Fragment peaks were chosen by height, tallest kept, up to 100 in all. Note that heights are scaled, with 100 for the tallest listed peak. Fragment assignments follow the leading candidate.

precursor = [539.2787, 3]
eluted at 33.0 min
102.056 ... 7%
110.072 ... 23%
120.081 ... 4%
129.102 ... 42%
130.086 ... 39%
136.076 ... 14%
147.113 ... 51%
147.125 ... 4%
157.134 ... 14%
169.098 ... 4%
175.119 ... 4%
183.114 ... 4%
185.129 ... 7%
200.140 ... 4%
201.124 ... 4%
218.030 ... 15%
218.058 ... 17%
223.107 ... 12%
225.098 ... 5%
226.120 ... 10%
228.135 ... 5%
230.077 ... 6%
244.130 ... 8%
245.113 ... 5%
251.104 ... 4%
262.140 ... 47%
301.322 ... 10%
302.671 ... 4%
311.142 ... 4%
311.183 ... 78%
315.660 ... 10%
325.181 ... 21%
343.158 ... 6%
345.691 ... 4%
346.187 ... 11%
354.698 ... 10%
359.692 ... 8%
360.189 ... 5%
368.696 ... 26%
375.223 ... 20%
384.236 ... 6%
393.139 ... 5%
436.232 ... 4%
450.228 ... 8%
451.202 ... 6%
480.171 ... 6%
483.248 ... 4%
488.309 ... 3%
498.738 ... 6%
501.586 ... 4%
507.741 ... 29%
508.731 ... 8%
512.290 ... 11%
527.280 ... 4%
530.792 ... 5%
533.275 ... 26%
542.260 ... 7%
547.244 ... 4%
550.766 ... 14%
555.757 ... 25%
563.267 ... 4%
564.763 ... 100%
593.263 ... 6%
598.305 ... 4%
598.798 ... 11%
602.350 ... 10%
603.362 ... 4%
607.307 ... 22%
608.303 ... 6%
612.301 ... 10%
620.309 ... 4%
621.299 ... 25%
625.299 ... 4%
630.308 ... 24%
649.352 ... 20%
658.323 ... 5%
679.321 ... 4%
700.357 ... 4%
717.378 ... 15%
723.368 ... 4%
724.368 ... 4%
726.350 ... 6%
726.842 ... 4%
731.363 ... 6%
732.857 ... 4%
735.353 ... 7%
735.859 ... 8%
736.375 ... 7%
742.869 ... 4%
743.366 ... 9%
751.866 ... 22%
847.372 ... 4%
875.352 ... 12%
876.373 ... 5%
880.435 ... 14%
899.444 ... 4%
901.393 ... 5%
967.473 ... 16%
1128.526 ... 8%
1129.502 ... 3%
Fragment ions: 147.11 -> y1, 262.14 -> y2, 375.22 -> y3, 488.31 -> y4, 602.35 -> y5, 717.38 -> y6, 880.44 -> y7, 967.47 -> y8, 751.87 -> y12^2+, 501.59 -> y12^3+, 228.14 -> b2, 384.24 -> b3, 512.29 -> b4, 649.35 -> b5, 325.18 -> b5^2+, 736.38 -> b6, 368.70 -> b6^2+, 899.44 -> b7, 450.23 -> b7^2+, 507.74 -> b8^2+, 1128.53 -> b9, 564.76 -> b9^2+, 621.30 -> b10^2+, 735.35 -> b12^2+, 129.10 -> y1-H2O, 130.09 -> y1-NH3, 244.13 -> y2-H2O, 245.11 -> y2-NH3, 700.36 -> y6-NH3, 742.87 -> y12-H2O^2+, 743.37 -> y12-NH3^2+, 359.69 -> b6-H2O^2+, 498.74 -> b8-H2O^2+, 555.76 -> b9-H2O^2+, 612.30 -> b10-H2O^2+, 726.35 -> b12-H2O^2+, 726.84 -> b12-NH3^2+, 200.14 -> a2, 533.28 -> parent-H2O^3+, 223.11 -> SY-CO internal, 225.10 -> HS internal, 230.08 -> DN internal, 251.10 -> SY internal, 393.14 -> YDN internal, 480.17 -> SYDN internal, 110.07 -> imm. H, 136.08 -> imm. Y, 735.86 -> b12^2+ isotope
Proposed sequence: INRQHSYDNILDK (confidence 99%)
Modifications: none; Chemical formula: C69H110N22O23; Precursor error: +1.8 ppm; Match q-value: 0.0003; Protein: Glutamate receptor ionotropic, NMDA 2A (Grin2a, P35436); Location: 1286-1298; Taxon: Mus musculus; Precursor neutral mass: 1614.814 Da; Residues whose order the peaks leave open: none

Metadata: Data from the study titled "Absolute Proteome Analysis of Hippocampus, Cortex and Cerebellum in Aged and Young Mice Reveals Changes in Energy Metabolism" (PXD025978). The sample was taken from Mus musculus. Conditions of this sample: strain: C57BL/10J; extract: SDS lysate, MED FASP LysC and trypsin digest. Proteins were cut into peptides with trypsin. Note that the data were acquired on Q Exactive HF with HCD fragmentation.